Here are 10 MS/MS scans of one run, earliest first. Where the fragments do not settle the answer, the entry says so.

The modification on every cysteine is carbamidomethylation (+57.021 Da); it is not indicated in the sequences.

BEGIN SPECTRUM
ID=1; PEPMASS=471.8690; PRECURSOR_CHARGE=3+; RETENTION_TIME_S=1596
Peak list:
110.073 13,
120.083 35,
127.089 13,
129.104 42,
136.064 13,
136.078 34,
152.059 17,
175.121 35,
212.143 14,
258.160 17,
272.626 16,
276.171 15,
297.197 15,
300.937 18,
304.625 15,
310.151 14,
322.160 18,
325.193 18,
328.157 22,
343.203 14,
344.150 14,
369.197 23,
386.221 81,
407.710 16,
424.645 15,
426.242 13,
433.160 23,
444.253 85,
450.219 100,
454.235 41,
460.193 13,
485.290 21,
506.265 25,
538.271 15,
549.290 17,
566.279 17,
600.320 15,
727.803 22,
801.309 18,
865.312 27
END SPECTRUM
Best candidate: MM(diox)HGFNDVQM(ox)R
Reliability: 20%
Close rivals: M(diox)MHGFNDVQM(ox)R (prob. 15%)
Marked peaks under the best match:
mz,ion
110.073,imm H
120.083,imm F
175.121,y1
258.160,y2-CH4SO
322.160,y2
328.157,y8³⁺
386.221,y3-CH4SO
424.645,b7-NH3²⁺
433.160,b7²⁺
450.219,y3
485.290,y4-CH4SO
549.290,y4
600.320,y5-CH4SO
865.312,b7

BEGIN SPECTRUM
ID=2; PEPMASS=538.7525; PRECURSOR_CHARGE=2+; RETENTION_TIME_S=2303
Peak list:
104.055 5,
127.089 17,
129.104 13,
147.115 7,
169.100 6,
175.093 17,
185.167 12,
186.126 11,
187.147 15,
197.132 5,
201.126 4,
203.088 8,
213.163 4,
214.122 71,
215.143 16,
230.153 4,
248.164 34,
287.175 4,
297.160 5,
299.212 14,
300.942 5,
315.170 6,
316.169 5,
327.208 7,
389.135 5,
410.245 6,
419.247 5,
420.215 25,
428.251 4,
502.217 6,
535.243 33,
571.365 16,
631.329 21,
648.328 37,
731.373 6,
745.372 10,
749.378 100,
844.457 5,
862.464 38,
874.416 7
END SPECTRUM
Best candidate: AMENPDRPF
Reliability: 75%
Marked peaks:
mz,ion
104.055,imm M
175.093,a2
203.088,b2
316.169,y5²⁺
419.247,y3
631.329,y5
745.372,y6
874.416,y7

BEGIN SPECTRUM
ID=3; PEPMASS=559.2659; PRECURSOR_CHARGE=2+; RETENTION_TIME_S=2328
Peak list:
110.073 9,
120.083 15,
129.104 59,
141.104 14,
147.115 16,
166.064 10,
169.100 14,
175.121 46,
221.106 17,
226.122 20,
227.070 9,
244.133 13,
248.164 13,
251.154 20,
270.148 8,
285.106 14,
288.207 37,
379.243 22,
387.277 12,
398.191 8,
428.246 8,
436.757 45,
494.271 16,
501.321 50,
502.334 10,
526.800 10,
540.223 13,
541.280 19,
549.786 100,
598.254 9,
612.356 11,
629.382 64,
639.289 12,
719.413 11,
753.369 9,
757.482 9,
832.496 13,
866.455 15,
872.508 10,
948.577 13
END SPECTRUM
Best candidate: QTTFVDM(ox)MK picked at isotope +1
Reliability: 30%
Close rivals: QTTFVDMM(ox)K picked at isotope +1 (prob. 25%)
Marked peaks under the best match:
mz,ion
120.083,imm F
147.115,y1
540.223,y4
639.289,y5

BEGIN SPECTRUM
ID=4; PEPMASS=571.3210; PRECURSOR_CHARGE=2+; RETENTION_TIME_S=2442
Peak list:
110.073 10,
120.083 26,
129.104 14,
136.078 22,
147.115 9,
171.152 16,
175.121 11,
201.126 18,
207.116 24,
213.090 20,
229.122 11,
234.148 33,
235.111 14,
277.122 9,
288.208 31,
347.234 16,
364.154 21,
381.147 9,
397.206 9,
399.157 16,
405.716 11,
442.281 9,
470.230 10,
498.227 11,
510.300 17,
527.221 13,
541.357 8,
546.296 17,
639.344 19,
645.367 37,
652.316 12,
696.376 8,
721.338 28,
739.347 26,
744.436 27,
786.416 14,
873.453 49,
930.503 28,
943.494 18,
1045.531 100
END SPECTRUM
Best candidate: VVDATDVPLGR
Reliability: 55%
Marked peaks:
mz,ion
171.152,a2
175.121,y1
442.281,y4
639.344,y6-NH3
943.494,y9

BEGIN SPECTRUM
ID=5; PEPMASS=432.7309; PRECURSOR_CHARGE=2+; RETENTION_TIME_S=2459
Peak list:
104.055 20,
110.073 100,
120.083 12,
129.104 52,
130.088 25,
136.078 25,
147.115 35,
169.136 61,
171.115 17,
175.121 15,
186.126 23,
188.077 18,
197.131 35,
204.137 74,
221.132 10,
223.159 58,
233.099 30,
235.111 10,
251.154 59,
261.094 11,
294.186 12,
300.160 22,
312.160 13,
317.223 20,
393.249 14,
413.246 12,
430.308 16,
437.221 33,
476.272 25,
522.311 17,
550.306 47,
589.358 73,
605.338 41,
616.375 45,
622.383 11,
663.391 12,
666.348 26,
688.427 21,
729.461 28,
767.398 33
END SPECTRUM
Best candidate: PTGMFGVR
Reliability: 55%
Marked peaks:
mz,ion
104.055,imm M
120.083,imm F
171.115,a2
175.121,y1
666.348,y6
767.398,y7

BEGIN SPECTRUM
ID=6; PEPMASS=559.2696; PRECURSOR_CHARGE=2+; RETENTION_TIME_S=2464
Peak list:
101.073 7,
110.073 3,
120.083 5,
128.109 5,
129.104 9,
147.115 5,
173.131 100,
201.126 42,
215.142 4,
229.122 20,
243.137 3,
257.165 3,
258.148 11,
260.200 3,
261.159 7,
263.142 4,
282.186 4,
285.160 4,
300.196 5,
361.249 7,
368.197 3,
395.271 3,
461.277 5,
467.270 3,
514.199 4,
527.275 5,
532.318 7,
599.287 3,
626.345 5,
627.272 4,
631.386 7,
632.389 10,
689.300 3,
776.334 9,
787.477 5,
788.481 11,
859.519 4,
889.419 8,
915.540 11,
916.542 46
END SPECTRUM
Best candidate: VEISSDSHPF
Reliability: 80%
Marked peaks:
mz,ion
110.073,imm H
120.083,imm F
201.126,a2
229.122,b2
263.142,y2
689.300,y6
776.334,y7
889.419,y8

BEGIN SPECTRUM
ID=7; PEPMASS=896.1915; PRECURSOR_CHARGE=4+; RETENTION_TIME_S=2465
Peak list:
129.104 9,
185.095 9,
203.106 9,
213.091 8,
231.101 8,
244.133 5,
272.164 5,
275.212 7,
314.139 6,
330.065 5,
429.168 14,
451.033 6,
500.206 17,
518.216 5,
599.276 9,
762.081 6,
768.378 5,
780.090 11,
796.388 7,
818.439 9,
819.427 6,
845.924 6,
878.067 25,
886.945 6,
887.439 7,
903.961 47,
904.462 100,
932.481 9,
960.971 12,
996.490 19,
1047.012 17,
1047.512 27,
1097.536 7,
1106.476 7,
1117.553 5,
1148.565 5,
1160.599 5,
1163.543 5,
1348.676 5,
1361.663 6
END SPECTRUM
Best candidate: ETTDAVDKPTIDTTTAETVNESTIDNPTTEDKK picked at isotope +1
Reliability: 90%
Calculated monoisotopic mass: 3579.6799 Da
Explained intensity: 48%
Protein: ATP-dependent zinc metalloprotease FtsH (ftsH, A0A1D2KGM4)
Order not fixed by the main ion series: E1-T2, T3-A5, V6-T13, E17-T18, N20-E21, S22-T23, P27-D31
Marked peaks:
mz,ion
129.104,y1-H2O
203.106,a2
213.091,b2-H2O
231.101,b2
244.133,int DK
275.212,y2
314.139,b3-H2O
429.168,b4-H2O
500.206,b5-H2O
518.216,b5
599.276,b6-H2O
796.388,y14²⁺
818.439,y7
845.924,y15²⁺
887.439,y16-H2O²⁺
932.481,y8
960.971,y17²⁺
996.490,y18²⁺
1047.012,y19²⁺
1047.512,y9
1097.536,y20²⁺
1117.553,y31³⁺
1160.599,y10
1348.676,y12

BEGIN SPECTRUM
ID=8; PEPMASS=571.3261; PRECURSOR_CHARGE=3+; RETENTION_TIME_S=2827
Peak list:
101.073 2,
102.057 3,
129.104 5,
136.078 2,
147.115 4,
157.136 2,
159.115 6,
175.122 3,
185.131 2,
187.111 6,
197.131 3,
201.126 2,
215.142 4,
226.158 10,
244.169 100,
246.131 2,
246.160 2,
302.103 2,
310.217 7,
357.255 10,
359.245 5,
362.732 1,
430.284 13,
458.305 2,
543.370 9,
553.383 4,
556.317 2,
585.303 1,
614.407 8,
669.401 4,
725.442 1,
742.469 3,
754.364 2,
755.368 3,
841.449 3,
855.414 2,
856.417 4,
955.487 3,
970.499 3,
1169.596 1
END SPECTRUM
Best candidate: unknown

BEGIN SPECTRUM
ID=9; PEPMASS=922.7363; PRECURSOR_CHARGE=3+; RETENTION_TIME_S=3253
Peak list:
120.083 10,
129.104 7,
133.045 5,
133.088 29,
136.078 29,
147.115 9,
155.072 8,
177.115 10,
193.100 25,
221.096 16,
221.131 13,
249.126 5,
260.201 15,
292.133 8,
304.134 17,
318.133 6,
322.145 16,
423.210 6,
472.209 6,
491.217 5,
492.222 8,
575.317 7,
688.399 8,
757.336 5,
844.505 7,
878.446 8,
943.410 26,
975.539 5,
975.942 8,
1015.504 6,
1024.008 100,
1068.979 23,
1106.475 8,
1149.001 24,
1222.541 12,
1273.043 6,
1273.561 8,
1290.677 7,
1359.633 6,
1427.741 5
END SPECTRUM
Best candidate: GYTFCGEMTRPEMVYPFNCYDK picked at isotope +1
Reliability: 90%
Calculated monoisotopic mass: 2764.1430 Da
Explained intensity: 47%
Protein: GNAT family N-acetyltransferase (BTBSAS_10190, A0A1D2K000)
Order not fixed by the main ion series: G1-Y2, G6-E7, M8-V14, P16-D21
Marked peaks:
mz,ion
120.083,imm F
129.104,y1-H2O
133.045,imm C(cam)
136.078,imm Y
147.115,y1
193.100,a2
221.096,b2
221.131,int TF-CO
249.126,int TF
304.134,b3-H2O
322.145,b3
472.209,y7²⁺
943.410,y7
975.942,y15²⁺
1068.979,y17²⁺
1106.475,y8
1149.001,y18²⁺
1273.043,y20²⁺

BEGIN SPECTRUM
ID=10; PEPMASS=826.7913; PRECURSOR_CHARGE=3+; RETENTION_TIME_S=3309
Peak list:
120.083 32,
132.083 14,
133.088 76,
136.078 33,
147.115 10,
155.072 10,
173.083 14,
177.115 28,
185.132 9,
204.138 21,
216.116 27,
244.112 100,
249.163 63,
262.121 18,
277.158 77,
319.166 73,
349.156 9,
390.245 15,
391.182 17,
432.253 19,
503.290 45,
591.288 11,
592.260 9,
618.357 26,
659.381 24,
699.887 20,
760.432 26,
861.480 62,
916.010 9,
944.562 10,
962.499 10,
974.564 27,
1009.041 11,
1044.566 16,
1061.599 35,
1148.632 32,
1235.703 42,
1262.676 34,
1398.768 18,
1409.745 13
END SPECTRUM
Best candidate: LYIAGEYAVVYPGHSAILTAVNR picked at isotope +1
Reliability: 90%
Calculated monoisotopic mass: 2476.3114 Da
Explained intensity: 30%
Protein: phosphomevalonate kinase (PmvaK, A0A1D2KFS0)
Order not fixed by the main ion series: L1-Y2, G5-E6, Y7-V10, P12-H14, S15-R23
Marked peaks:
mz,ion
136.078,imm Y
249.163,a2
277.158,b2
390.245,b3
618.357,y12²⁺
699.887,y13²⁺
916.010,y17²⁺
944.562,y9
1009.041,y19²⁺
1044.566,y20²⁺
1235.703,y12
1398.768,y13

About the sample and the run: Sample details: material: bacterial cells; medium: meat simulation medium; time: exponential growth phase. Enzyme: trypsin. Data were collected with HCD fragmentation on Q Exactive HF-X.